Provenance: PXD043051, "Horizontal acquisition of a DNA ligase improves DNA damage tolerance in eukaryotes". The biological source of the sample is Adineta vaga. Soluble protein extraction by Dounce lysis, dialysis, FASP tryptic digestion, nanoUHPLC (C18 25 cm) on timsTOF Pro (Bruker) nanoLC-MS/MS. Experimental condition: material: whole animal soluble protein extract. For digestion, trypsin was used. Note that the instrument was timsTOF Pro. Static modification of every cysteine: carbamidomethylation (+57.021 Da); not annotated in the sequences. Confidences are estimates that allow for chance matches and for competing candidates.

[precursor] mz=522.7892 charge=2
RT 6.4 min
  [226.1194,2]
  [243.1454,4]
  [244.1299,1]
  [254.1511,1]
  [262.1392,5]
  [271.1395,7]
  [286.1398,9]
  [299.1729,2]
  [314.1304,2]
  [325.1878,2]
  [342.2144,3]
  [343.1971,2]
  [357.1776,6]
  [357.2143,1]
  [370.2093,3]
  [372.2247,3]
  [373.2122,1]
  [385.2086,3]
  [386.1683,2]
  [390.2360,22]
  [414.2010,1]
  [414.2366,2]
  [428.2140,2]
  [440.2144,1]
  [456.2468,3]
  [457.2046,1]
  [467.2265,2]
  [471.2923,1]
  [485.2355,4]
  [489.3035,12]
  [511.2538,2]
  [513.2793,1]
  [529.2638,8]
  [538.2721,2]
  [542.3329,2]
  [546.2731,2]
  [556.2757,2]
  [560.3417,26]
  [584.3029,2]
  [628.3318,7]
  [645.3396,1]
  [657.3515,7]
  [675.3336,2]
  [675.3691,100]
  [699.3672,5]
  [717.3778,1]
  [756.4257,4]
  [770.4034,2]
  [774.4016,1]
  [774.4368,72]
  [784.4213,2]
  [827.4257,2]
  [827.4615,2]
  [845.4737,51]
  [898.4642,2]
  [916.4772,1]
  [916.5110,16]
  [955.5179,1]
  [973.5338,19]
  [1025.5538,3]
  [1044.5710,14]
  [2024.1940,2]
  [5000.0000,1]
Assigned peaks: y2 +DK at 262.1392 | y3 +K at 390.2360 | y4 +V at 489.3035 | y5 +A at 560.3417 | y6 +D at 675.3691 | y7 +V at 774.4368 | y8 +A at 845.4737 | y9 +A at 916.5110 | y10 +G at 973.5338 | b4 at 271.1395 | b5 +V at 370.2093 | b6 +D at 485.2355 | b7 +A at 556.2757 | b10 +VKD at 898.4642 | y2-H2O at 244.1299 | y3-H2O at 372.2247 | y3-NH3 at 373.2122 | y4-H2O at 471.2923 | y5-H2O at 542.3329 | y6-H2O at 657.3515 | y7-H2O at 756.4257 | y8-H2O at 827.4615 | y8-H2O++ at 414.2366 | y10-H2O at 955.5179 | b6-H2O at 467.2265 | a4 at 243.1454 | a5 at 342.2144 | parent at 1044.5710 | int. AVD at 286.1398 | int. GAAV at 299.1729 | int. VKD at 343.1971 | int. AAVD at 357.1776 | int. VDAV at 385.2086
Interpretation: AGAAVDAVKDK (99%)
PTMs: none
Chemical formula: C44H77N13O16
Theoretical neutral mass: 1043.5611 Da
Precursor error: +2.6 ppm
Explained intensity: 86%
Bond coverage: 10 of 10
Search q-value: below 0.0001
Observed mass: 1043.564 Da
Residues whose order the peaks leave open: none